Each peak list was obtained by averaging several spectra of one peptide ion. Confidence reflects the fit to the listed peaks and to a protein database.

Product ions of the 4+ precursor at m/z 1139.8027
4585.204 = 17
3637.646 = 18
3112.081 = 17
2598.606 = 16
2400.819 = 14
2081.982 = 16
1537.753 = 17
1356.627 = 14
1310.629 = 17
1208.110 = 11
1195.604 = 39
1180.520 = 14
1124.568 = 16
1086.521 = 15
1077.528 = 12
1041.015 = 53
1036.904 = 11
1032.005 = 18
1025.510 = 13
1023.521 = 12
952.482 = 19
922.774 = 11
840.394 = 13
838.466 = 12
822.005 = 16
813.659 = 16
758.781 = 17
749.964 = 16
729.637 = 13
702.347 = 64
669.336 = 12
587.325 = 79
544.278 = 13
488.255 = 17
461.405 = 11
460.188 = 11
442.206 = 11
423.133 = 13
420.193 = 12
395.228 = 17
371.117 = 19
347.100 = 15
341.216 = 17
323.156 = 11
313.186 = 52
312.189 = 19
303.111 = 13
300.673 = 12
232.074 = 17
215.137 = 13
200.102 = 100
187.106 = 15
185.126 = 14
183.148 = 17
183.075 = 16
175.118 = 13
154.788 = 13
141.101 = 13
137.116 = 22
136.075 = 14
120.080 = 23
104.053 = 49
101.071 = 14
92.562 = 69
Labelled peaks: y1 +R = 175.118, y4 +GQQ = 488.255, y5 +V = 587.325, y6 +D = 702.347, y8 +HL = 952.482, y9 +A = 1023.521, y10 +T = 1124.568, y11 +A = 1195.604, y12 +D = 1310.629, y14 +VQ = 1537.753, y19²⁺ = 1041.015, y25²⁺ = 1356.627, b2 +AQ = 200.102, b3 +L = 313.186, y19-H2O²⁺ = 1032.005, b2-NH3 = 183.075, LA internal = 185.126, SV internal = 187.106, LT internal = 215.137, AC(cam) internal = 232.074, GMN internal = 303.111, PLT internal = 312.189, NLL internal = 341.216, DAC(cam) internal = 347.100, PLTTM internal = 544.278, imm Q = 101.071, imm M = 104.053
Sequence: AQLASMGLN(deam)TASVAGMNLLADDAC(cam)VPLTTMVQDATAHLDVGQQR (prob. 45%); else AQLASMGLNTASVAGMN(deam)LLADDAC(cam)VPLTTMVQDATAHLDVGQQR (prob. 45%)
Protein's organism: Escherichia coli

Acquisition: Sample organism: Escherichia coli. The fragments were produced by HCD.